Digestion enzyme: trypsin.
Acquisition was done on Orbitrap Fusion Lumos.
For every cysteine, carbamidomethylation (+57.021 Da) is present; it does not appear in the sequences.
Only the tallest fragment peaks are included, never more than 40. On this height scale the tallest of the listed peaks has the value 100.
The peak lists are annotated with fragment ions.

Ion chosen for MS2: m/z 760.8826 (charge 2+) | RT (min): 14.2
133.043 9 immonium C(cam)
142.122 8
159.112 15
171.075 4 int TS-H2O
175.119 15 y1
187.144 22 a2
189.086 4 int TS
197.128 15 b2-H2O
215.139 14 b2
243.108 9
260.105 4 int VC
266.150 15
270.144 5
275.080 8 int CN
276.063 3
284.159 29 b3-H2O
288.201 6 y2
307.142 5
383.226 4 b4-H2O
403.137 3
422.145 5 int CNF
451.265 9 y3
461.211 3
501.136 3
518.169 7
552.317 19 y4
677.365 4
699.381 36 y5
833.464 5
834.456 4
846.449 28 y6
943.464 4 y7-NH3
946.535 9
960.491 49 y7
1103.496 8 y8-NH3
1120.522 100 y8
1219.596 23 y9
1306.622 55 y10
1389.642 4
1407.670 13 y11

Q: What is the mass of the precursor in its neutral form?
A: 1519.751 Da = 2 × (m/z − 1.00728).

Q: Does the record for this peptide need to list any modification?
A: No.

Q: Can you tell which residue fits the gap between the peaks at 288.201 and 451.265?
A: The gap comes to 163.064. The residue that fits is tyrosine (Y), residue mass 163.063.

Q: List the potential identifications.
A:
- ITSVCNFFTYIR - 99%

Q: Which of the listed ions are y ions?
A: y1, y2, y3, y4, y5, y6, y7, y8, y9, y10 and y11.

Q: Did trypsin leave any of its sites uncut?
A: Missed cleavages: none.